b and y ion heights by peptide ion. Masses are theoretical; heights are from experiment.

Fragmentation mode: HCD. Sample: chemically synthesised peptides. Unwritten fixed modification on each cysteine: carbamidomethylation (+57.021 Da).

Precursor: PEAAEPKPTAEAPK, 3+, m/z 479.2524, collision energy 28
147.113 7 y1
227.103 39 b2
244.166 36 y2
298.140 25 b3
315.203 13 y3
357.195 72 y7^2
362.187 9 b7^2
369.177 19 b4
410.714 3 b8^2
421.243 3 y8^2
444.245 2 y4
469.769 58 y9^2
496.756 3 b10^2
498.219 60 b5
515.282 5 y5
561.277 9 b11^2
569.809 11 y11^2
595.272 14 b6
596.796 13 b12^2
605.327 70 y12^2
616.330 11 y6
669.849 63 y13^2
713.383 100 y7
723.367 7 b7
841.478 2 y8
938.531 7 y9

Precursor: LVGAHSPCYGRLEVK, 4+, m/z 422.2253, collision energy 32
147.113 100 y1
213.160 28 b2
239.642 3 b5^2
246.181 100 y2
270.181 1 b3
341.218 1 b4
351.219 2 y6^2
374.531 5 y9^3
375.224 2 y3
432.751 4 y7^2
449.228 77 y11^3
472.907 12 y12^3
478.277 1 b5
480.907 5 b13^3
488.308 4 y4
491.914 63 y13^3
512.766 20 y8^2
524.937 24 y14^3
561.292 97 y9^2
565.309 1 b6
599.793 4 b11^2
604.808 88 y10^2
644.409 2 y5
673.338 17 y11^2
701.430 19 y6
708.856 2 y12^2
720.856 1 b13^2
737.367 11 y13^2
864.494 24 y7
1024.524 21 y8
1121.577 20 y9
1208.609 6 y10

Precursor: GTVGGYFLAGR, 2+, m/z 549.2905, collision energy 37
159.076 15 b2
175.119 12 y1
232.140 9 y2
258.145 1 b3
282.169 1 y5^2
303.178 17 y3
315.166 2 b4
363.700 1 y6^2
372.188 2 b5
416.262 20 y4
535.251 1 b6
563.330 34 y5
726.393 12 y6
783.415 28 y7
840.436 100 y8
939.505 13 y9

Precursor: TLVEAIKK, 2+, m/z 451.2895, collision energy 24
147.113 13 y1
215.139 52 b2
275.208 9 y2
314.207 5 b3
344.224 10 y6^2
400.766 11 y7^2
459.329 10 y4
514.287 5 b5
588.372 33 y5
627.371 3 b6
687.440 100 y6
800.524 6 y7

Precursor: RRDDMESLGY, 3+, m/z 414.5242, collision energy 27
182.081 79 y1
214.622 2 b3^2
239.103 31 y2
272.135 27 b4^2
313.210 2 b2
337.656 4 b5^2
402.177 23 b6^2
428.236 2 b3
445.693 85 b7^2
502.235 33 b8^2
530.746 100 b9^2
543.263 4 b4
890.378 2 b7

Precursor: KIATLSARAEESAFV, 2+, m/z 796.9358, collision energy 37
118.086 6 y1
242.186 15 b2
265.155 31 y2
313.223 9 b3
414.271 5 b4
521.306 3 b10^2
527.355 4 b5
585.828 10 b11^2
629.344 16 b12^2
664.862 5 b13^2
908.447 7 y8
979.484 7 y9
1041.605 4 b10
1066.516 31 y10
1170.648 7 b11
1179.600 28 y11
1257.680 8 b12
1280.648 35 y12
1328.717 17 b13
1351.685 100 y13
1464.769 20 y14

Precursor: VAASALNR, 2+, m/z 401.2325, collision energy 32
171.113 46 b2
175.119 13 y1
242.150 4 b3
280.661 2 y5^2
289.162 4 y2
329.182 1 b4
402.246 12 y3
473.283 18 y4
560.315 45 y5
631.352 100 y6
702.389 53 y7

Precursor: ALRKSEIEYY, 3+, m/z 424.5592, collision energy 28
182.081 100 y1
185.128 3 b2
341.230 4 b3
343.203 4 b6^2
345.145 6 y2
399.745 16 b7^2
464.267 29 b8^2
469.325 2 b4
545.798 38 b9^2
685.399 13 b6
798.483 6 b7
927.526 15 b8

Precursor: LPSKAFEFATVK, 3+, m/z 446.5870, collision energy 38
147.113 100 y1
211.144 8 b2
246.181 52 y2
283.171 2 y5^2
347.229 65 y3
418.266 57 y4
520.792 16 y9^2
564.308 13 y10^2
565.334 66 y5
612.835 5 y11^2
694.377 38 y6
773.419 3 b7
841.445 57 y7
912.483 77 y8
1040.578 12 y9
1127.609 15 y10

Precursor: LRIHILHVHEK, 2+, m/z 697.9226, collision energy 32
147.113 9 y1
270.192 12 b2
383.277 5 b3
413.214 96 y3
442.285 48 b7^2
491.819 22 b8^2
512.283 28 y4
520.335 11 b4
560.349 68 b9^2
624.870 84 b10^2
633.419 24 b5
649.342 20 y5
746.504 41 b6
762.426 19 y6
875.510 5 y7
883.562 67 b7
982.631 100 b8
1119.690 18 b9
1125.653 9 y9

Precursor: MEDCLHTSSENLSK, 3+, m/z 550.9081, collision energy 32
147.113 28 y1
234.145 45 y2
261.090 27 b2
347.229 6 y3
376.117 4 b3
461.272 11 y4
501.746 26 y9^2
558.288 4 y10^2
590.314 4 y5
638.304 26 y11^2
652.748 2 b11^2
677.346 10 y6
695.817 95 y12^2
760.338 100 y13^2
764.378 29 y7
865.426 51 y8
1002.485 32 y9
1115.569 5 y10
1190.445 1 b10
1304.488 2 b11

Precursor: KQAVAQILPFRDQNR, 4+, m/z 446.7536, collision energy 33
175.119 17 y1
249.655 1 b5^2
257.161 2 b2
289.162 1 y2
311.495 5 y7^3
313.685 2 b6^2
328.198 4 b3
344.678 1 y5^2
417.220 8 y3
418.212 6 y6^2
427.266 9 b4
466.738 100 y7^2
486.272 1 y12^3
498.303 9 b5
523.281 27 y8^2
532.247 2 y4
537.298 1 b14^3
579.823 19 y9^2
626.362 14 b6
643.852 3 y10^2
679.370 1 y11^2
739.446 8 b7